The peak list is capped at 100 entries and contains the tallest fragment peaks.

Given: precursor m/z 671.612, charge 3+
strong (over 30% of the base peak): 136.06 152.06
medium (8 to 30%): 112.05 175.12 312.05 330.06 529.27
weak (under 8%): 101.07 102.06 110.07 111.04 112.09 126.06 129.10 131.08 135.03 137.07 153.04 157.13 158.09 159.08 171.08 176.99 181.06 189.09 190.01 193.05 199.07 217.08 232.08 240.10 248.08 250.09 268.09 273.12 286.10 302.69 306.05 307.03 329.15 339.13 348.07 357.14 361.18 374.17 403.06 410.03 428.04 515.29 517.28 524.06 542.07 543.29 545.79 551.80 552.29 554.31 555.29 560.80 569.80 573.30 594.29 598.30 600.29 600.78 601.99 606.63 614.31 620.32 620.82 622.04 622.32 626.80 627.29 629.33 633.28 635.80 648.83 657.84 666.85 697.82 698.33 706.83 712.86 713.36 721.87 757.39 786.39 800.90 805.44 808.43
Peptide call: ESS[Phospho]AQGHSSRPIS[Phospho]PAADR
Est. probability: 70%
Alternative assignments: ES[Phospho]SAQGHSSRPIS[Phospho]PAADR, 10%
Peak annotations (top candidate): 175.12 y1 +R; 361.18 y3 +AD; 529.27 y5 +PA; 217.08 b2 +ES; 158.09 y1-NH3; 273.12 y2-NH3; 598.30 y6-H3PO4; 808.43 y8-H3PO4; 569.80 y11-H3PO4++; 666.85 y13-H3PO4++; 706.83 y13-H2O++; 199.07 b2-H2O; 286.10 b3-H3PO4; 357.14 b4-H3PO4; 102.06 a1; 189.09 a2; 101.07 imm. Q; 110.07 imm. H; 112.09 imm. R-NH3

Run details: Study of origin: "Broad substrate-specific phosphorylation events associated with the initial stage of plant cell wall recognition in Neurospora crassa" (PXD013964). Organism: Neurospora crassa. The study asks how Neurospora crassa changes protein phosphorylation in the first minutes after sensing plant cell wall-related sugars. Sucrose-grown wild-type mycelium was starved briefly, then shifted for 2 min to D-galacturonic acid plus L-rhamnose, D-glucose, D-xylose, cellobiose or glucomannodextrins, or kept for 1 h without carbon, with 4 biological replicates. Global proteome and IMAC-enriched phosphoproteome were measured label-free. Sample conditions: strain: FGSC 2489; genotype: wild type; medium: Vogel's salts, pre-grown on 2% sucrose; treatment: glucomannodextrins; dose: 2 mM; time: 2 minute; extract: IMAC phosphopeptide enrichment. Digestion protease: trypsin. Measurements were performed with Q Exactive as the instrument.